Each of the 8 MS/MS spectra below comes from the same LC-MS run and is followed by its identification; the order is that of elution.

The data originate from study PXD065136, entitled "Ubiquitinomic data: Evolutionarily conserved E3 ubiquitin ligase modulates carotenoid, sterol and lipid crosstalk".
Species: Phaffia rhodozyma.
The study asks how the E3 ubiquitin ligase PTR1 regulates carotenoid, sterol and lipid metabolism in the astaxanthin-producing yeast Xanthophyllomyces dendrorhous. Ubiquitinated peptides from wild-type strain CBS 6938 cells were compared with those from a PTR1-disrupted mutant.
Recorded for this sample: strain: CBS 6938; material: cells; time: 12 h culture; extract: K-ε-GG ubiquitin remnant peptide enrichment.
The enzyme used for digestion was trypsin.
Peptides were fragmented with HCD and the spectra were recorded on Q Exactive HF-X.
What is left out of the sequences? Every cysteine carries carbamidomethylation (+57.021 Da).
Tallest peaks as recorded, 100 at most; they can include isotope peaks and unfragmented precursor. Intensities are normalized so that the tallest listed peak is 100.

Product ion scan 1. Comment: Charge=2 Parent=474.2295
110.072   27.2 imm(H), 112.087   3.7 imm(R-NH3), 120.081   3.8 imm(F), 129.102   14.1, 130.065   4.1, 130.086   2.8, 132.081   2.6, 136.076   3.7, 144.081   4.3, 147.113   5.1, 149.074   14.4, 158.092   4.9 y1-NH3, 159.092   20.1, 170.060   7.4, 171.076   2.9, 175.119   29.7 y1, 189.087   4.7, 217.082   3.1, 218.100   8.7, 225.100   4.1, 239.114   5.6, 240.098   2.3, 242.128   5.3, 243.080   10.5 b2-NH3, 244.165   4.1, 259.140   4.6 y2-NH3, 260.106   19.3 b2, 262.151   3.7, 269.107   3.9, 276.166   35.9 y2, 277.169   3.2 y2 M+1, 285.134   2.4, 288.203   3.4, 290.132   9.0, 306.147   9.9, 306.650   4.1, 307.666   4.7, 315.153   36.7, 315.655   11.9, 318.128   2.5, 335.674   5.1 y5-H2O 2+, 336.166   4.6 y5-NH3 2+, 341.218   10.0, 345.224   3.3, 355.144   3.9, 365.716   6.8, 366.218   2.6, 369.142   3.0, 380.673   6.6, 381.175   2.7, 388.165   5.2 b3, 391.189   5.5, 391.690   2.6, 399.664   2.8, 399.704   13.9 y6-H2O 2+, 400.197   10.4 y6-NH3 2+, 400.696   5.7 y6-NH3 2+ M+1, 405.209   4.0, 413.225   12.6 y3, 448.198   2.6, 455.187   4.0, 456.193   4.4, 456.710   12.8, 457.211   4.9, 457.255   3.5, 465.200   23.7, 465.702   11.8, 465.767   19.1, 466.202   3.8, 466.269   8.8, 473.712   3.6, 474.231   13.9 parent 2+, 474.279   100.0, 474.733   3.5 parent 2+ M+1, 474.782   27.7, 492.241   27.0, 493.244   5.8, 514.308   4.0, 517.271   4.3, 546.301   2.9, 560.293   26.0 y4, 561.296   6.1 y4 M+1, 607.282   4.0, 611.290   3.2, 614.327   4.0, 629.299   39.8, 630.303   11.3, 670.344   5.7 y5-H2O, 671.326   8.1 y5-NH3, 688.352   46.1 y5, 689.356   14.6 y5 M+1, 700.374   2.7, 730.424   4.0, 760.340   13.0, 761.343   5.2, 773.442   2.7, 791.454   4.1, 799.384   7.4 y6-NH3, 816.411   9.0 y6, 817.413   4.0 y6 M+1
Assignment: MQQFHTR (confidence 99%)
Precursor neutral mass: 946.444 Da

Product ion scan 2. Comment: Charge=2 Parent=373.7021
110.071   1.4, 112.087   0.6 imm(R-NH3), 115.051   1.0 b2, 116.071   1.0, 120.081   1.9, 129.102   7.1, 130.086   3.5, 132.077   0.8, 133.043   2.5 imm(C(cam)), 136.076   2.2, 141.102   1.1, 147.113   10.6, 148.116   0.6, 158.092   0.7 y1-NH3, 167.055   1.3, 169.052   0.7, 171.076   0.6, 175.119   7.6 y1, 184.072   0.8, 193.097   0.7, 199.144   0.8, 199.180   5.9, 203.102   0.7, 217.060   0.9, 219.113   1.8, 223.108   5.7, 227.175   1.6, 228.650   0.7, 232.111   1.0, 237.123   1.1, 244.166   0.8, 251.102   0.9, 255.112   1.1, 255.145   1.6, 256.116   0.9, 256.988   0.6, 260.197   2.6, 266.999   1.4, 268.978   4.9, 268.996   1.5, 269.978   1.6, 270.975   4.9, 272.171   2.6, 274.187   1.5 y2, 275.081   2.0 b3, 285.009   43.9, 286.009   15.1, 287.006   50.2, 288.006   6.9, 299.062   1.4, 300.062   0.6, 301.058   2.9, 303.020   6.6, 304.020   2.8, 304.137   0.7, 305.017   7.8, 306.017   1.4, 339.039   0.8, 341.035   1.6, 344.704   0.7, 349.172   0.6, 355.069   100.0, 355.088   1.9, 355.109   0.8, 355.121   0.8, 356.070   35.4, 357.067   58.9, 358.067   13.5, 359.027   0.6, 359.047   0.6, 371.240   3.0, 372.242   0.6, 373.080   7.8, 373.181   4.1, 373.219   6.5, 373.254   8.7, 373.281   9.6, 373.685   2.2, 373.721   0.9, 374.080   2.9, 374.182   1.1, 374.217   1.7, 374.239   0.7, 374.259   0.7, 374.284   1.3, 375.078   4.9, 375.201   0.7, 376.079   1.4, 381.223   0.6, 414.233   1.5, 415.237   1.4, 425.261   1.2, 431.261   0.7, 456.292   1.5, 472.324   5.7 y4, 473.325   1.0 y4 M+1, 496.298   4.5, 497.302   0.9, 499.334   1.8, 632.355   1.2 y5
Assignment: GGCVVVR (confidence 90%)
Precursor neutral mass: 745.390 Da

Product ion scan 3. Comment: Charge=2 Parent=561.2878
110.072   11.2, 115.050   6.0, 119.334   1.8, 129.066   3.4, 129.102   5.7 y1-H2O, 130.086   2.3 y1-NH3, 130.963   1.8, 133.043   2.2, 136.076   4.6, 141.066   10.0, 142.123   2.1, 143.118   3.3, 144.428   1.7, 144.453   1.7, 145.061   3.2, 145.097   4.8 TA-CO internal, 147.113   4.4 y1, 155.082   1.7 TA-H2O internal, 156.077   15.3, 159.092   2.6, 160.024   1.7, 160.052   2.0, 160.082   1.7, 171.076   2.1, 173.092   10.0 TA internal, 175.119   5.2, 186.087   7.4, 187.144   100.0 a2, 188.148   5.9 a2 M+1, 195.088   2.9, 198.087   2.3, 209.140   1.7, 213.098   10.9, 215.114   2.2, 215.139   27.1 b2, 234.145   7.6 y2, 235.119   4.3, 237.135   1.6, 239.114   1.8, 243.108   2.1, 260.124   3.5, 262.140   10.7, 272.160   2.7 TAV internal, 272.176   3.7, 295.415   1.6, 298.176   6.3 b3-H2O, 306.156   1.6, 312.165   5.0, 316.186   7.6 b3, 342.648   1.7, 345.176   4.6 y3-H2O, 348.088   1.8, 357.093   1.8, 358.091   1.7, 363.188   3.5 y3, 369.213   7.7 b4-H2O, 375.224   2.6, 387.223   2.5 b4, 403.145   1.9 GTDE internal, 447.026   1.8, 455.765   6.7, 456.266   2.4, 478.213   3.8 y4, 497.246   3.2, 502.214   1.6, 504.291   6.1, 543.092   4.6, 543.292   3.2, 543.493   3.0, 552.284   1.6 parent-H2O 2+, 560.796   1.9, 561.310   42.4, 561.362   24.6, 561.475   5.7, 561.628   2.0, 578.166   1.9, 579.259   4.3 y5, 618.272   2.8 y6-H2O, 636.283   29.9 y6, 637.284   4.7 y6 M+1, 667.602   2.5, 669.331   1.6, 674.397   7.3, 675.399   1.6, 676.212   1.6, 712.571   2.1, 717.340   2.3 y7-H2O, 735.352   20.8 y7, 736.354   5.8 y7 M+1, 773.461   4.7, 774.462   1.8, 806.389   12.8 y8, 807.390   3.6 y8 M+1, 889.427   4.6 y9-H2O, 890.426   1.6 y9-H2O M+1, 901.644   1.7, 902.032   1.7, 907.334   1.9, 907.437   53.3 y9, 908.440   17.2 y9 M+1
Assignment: TITAVGTDESK (confidence 99%)
Precursor neutral mass: 1120.561 Da

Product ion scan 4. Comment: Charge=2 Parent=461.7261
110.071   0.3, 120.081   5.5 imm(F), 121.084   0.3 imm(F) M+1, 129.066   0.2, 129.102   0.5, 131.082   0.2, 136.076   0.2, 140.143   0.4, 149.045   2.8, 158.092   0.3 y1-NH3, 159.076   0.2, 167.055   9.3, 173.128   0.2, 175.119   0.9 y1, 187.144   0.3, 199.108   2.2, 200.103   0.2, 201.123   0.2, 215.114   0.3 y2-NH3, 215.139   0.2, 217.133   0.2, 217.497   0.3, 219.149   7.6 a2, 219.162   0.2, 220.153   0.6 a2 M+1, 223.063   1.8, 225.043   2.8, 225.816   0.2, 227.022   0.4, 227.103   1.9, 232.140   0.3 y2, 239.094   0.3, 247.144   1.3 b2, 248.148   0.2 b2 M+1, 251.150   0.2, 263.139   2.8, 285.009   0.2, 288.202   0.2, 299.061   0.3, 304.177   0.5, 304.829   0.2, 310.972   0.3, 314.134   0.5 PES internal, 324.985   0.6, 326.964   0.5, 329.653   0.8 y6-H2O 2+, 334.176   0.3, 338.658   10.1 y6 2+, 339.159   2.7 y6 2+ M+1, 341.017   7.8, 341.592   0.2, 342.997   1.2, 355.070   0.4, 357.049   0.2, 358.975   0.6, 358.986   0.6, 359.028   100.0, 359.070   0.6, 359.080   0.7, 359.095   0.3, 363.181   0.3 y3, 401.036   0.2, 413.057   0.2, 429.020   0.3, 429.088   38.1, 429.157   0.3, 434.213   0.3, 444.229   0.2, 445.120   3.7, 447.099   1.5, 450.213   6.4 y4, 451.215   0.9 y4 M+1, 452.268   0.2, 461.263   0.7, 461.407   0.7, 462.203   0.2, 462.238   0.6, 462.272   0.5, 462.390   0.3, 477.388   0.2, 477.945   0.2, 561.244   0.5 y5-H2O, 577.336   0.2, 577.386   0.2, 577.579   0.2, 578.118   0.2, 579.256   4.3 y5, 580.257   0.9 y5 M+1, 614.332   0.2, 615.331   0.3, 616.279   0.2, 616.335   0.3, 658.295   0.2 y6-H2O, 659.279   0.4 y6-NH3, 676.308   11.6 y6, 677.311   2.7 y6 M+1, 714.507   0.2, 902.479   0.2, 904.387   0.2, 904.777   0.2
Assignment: FVPESMGR (confidence 90%)
Precursor neutral mass: 921.438 Da

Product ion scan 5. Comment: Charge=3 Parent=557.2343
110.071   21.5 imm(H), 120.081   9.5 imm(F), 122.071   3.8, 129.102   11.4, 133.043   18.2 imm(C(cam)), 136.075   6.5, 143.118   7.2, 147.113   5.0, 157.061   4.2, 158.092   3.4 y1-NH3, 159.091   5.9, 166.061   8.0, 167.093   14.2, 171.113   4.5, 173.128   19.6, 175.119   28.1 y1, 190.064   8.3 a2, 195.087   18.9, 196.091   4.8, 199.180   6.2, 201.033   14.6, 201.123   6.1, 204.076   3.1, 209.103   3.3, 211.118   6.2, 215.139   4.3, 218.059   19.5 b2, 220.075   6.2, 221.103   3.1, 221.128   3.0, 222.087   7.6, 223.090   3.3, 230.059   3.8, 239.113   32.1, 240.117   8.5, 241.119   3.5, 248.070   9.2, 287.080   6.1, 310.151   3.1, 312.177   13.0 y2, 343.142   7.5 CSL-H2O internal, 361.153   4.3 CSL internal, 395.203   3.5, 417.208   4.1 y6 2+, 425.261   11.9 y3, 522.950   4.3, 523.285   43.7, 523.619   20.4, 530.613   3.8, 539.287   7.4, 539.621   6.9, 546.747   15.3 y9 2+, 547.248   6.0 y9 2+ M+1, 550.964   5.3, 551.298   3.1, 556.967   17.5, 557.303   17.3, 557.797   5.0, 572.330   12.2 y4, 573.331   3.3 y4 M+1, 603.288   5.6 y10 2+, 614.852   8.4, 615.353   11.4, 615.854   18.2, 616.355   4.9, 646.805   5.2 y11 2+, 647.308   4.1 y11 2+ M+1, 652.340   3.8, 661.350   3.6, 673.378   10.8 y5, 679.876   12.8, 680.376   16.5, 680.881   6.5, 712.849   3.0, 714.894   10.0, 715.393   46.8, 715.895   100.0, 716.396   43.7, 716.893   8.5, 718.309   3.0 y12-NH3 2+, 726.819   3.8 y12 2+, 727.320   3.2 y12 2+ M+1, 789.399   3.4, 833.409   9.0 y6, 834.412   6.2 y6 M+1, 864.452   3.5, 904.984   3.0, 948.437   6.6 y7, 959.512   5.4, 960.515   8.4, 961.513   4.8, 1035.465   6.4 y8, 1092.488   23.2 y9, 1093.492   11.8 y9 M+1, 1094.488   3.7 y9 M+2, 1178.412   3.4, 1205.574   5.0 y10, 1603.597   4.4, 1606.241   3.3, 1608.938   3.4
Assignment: GCCSLGSDCTFLHR (confidence 99%)
Precursor neutral mass: 1668.681 Da

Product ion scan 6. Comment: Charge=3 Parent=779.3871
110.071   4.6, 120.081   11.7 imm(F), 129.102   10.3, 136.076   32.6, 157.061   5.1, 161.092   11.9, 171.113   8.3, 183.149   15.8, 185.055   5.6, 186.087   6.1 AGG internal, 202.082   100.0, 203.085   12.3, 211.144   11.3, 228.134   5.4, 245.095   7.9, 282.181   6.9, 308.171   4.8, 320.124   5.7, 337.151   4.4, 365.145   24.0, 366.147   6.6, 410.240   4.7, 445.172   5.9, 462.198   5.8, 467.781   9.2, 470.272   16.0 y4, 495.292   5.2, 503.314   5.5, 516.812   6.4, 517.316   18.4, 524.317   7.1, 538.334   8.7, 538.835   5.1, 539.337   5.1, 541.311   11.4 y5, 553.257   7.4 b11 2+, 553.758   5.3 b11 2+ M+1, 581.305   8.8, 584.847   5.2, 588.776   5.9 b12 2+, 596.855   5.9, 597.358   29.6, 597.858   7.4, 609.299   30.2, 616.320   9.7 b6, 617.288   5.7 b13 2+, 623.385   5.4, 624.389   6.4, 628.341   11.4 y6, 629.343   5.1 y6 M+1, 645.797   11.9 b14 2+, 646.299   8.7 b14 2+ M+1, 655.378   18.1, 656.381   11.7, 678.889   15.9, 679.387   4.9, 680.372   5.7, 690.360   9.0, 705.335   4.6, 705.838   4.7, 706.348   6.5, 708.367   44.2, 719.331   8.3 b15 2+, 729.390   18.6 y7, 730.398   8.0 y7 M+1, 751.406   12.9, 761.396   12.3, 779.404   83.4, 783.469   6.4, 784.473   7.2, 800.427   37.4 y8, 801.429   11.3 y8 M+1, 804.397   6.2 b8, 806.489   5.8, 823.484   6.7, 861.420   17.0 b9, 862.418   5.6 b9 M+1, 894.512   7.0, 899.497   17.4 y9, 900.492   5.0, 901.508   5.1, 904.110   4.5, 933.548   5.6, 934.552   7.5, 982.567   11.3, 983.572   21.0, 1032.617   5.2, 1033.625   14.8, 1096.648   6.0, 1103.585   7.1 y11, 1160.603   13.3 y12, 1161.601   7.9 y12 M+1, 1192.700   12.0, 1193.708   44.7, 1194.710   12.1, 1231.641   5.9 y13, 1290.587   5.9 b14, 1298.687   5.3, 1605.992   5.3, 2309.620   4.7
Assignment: RPSAGFSTGPM(ox)AGGFVATSAPTPR (confidence 99%)
Precursor neutral mass: 2335.139 Da

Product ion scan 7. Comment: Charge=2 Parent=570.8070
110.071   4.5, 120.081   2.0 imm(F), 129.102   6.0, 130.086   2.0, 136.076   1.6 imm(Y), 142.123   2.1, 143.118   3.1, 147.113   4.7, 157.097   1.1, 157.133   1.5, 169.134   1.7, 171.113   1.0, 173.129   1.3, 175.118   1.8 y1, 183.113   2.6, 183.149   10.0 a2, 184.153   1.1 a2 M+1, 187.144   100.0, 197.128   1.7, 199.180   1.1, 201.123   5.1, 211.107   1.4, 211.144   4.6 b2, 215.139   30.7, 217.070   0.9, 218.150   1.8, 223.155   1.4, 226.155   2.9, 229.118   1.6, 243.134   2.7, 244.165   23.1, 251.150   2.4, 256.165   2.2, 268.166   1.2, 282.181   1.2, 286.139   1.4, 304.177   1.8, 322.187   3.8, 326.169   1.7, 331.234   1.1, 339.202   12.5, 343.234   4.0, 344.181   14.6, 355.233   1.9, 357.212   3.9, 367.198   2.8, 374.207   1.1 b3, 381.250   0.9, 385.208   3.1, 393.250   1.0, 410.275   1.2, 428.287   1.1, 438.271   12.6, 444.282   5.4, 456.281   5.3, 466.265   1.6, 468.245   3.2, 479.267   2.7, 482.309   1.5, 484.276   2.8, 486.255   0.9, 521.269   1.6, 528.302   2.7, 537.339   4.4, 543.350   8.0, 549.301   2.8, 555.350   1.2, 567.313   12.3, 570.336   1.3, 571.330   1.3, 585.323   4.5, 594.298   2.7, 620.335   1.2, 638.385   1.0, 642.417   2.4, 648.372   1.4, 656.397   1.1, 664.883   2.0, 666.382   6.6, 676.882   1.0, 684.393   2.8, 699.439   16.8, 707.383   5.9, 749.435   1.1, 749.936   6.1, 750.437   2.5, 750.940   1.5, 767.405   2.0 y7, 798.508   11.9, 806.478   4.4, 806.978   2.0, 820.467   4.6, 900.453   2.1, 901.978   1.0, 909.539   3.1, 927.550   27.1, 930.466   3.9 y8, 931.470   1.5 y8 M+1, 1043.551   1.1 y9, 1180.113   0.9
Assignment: PLYFVTASSR (confidence 90%)
Precursor neutral mass: 1139.599 Da
Probably mixed in: TIEVGVVTVPK, 2+, precursor 571.34. Ions: 147.113 -> y1, 215.139 -> b2, 244.165 -> y2, 343.234 -> y3, 344.181 -> b3, 444.282 -> y4, 543.350 -> y5, 642.417 -> y6, 699.439 -> y7, 798.508 -> y8, 927.550 -> y9

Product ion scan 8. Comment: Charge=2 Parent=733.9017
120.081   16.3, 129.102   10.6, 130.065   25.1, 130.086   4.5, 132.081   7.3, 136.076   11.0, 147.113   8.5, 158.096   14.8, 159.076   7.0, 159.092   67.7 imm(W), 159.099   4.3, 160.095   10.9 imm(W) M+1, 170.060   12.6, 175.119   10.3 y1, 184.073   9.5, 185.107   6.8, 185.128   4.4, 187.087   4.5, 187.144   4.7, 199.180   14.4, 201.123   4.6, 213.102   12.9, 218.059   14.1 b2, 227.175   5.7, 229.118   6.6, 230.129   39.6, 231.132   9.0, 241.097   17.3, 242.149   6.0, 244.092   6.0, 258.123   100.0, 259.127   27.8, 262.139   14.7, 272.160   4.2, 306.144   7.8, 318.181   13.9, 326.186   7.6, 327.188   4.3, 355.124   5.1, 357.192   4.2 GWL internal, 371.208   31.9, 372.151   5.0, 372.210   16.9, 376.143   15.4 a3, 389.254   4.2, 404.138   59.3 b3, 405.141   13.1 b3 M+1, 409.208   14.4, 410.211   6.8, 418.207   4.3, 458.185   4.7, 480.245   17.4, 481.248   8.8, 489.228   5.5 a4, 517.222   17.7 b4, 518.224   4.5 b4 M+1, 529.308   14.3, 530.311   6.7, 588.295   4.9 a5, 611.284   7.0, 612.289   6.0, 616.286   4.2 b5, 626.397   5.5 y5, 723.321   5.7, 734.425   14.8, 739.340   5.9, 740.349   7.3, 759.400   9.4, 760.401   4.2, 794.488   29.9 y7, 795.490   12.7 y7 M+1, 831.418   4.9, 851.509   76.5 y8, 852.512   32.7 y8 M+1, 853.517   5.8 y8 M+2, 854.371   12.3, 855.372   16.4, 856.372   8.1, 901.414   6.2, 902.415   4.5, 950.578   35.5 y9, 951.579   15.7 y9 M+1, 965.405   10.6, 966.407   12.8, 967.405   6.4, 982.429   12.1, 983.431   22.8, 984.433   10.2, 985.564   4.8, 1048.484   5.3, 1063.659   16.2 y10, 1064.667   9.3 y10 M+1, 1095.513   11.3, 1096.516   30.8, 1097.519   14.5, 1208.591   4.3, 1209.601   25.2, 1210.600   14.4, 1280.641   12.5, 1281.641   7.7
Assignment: CGWLVGPAPLIQR (confidence 99%)
Precursor neutral mass: 1465.789 Da
Probably mixed in: WALLQDQMAFDK, 2+, precursor 733.36. Ions: 147.113 -> y1, 258.123 -> b2, 262.139 -> y2, 371.208 -> b3, 409.208 -> y3, 480.245 -> y4, 611.284 -> y5, 739.340 -> y6, 854.371 -> y7, 982.429 -> y8, 1095.513 -> y9, 1208.591 -> y10